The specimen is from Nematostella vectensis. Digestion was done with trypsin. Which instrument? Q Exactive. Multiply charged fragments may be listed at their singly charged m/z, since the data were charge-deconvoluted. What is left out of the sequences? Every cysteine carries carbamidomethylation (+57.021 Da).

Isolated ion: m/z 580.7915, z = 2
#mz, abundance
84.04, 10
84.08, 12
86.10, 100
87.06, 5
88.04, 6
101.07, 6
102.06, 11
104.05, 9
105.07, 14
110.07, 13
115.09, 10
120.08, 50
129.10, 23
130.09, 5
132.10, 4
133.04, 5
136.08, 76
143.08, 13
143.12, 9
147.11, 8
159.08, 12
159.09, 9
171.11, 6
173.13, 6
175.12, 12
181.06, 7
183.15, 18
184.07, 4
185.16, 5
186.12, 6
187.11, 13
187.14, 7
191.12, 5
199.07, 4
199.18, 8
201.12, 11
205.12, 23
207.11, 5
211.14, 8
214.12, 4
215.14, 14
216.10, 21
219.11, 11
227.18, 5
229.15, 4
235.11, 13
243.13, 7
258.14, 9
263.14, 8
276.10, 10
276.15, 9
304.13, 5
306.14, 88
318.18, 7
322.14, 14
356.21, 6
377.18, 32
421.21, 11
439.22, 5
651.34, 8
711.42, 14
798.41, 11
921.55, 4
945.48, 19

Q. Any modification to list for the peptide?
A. No, there is none to report.

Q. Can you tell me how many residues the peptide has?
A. Length: 9 residues.

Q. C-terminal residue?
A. Arginine, i.e. R.

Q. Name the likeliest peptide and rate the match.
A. SQFFFTLDR (prob. 99%)

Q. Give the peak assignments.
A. 86.10 imm L/I, 120.08 imm F, 216.10 b2, 945.48 y7, 175.12 y1, 798.41 y6, 84.04 imm Q-NH3, 651.34 y5, 101.07 imm Q, 88.04 imm D, 199.07 b2-NH3

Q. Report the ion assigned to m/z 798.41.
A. The ion at m/z 798.41 is y6, corresponding to the last 6 residues (FFTLDR), charge 1+.

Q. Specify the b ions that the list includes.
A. b2.

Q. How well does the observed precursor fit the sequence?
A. Expected m/z 580.7904; deviation +1.9 ppm.

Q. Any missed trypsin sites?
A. No missed cleavages.